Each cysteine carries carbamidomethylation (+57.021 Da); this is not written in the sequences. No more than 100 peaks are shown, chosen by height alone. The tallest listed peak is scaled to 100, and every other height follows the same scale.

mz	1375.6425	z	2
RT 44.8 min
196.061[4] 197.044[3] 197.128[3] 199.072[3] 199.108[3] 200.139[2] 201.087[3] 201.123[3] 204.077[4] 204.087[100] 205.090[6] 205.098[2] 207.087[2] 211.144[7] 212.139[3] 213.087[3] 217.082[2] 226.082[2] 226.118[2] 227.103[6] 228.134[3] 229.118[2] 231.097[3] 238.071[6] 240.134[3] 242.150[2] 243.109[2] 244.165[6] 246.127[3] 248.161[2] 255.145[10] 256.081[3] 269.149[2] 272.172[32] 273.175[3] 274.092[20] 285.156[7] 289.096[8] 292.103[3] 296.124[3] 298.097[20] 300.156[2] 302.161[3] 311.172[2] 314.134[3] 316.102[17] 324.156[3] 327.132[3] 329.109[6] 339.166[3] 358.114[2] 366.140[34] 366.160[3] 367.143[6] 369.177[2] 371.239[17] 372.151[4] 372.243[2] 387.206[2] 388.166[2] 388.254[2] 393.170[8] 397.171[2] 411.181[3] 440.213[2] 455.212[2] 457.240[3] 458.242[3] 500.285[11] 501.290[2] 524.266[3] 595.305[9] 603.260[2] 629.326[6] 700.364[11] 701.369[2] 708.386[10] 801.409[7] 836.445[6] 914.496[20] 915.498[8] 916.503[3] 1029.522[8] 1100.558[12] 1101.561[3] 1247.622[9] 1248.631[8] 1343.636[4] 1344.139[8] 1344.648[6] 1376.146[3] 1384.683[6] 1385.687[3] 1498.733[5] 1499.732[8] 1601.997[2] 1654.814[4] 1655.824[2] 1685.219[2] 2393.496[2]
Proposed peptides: {"AENGLESFTM(ox)GVNHFADLTAEEVPR": "secure"}
Calculated mass: 2749.2654 Da
Mass error: +1.8 ppm
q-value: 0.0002
Measured neutral mass: 2749.270 Da
Residues the ladder does not order: A1-E2, N3-G4, L5-M10, G11-V12, P24-R25
Annotated peaks: y_2 at 272.172 | y_3 at 371.239 | y_4 at 500.285 | y_5 at 629.326 | y_6 at 700.364 | y_7 at 801.409 | y_8 at 914.496 | y_9 at 1029.522 | y_10 at 1100.558 | y_11 at 1247.622 | y_12 at 1384.683 | y_13 at 1498.733 | y_15 at 1654.814 | b_2 at 201.087 | b_4 at 372.151 | y_2-NH3 at 255.145 | precursor-CH4SO²⁺ at 1343.636 | int NGL at 285.156 | int GLE at 300.156 | int EEVP at 455.212 | y_2 isotope at 273.175 | y_3 isotope at 372.243 | y_4 isotope at 501.290 | y_6 isotope at 701.369 | y_8 isotope at 915.498 | y_8 2nd isotope at 916.503 | y_10 isotope at 1101.561 | y_11 isotope at 1248.631 | precursor-CH4SO²⁺ isotope at 1344.139 | precursor-CH4SO²⁺ 2nd isotope at 1344.648 | y_12 isotope at 1385.687 | y_13 isotope at 1499.732 | y_15 isotope at 1655.824

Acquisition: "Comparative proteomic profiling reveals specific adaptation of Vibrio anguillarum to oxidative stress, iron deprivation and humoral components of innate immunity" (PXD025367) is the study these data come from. The study examines how the fish pathogen Vibrio anguillarum adapts its proteome to conditions mimicking vibriosis: growth phase, oxidative stress, iron limitation and exposure to salmon serum (complement). Cell pellets and secretomes were profiled by label-free proteomics. Recorded for this sample: organism: Vibrio anguillarum. Proteins were digested with trypsin. Run on Q Exactive, fragmented with HCD.